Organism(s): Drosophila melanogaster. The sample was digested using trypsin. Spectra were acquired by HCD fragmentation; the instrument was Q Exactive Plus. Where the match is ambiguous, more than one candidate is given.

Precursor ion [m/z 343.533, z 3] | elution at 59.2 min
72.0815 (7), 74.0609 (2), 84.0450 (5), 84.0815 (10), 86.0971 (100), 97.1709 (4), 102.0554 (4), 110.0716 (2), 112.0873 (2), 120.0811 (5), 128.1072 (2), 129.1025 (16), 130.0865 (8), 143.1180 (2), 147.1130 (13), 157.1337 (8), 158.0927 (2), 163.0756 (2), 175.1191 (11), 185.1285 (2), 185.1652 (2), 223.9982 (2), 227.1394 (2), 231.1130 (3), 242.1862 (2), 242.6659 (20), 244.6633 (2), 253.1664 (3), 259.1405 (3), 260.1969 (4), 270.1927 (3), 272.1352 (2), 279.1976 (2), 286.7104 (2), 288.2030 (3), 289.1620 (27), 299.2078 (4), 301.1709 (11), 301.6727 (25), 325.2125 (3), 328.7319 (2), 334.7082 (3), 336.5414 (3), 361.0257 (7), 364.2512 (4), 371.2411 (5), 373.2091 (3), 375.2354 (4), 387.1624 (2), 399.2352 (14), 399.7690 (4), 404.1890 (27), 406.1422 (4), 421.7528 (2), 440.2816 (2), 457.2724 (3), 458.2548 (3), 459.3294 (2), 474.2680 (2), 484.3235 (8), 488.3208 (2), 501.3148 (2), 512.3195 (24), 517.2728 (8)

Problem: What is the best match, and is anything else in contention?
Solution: LREILDNR
Assignment confidence: 99%

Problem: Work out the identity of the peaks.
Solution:
ion	m/z
E-H2O immonium	84.0450
L/I immonium	86.0971
E immonium	102.0554
R-NH3 immonium	112.0873
y1-NH3	158.0927
y1	175.1191
b2-NH3	253.1664
y4++	259.1405
b2	270.1927
y2-NH3	272.1352
y2	289.1620
a3	371.2411
y3-NH3	387.1624
b3	399.2352
y3	404.1890
y7++	458.2548
a4	484.3235
b4	512.3195
y4	517.2728

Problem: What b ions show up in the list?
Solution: b2, b3 and b4.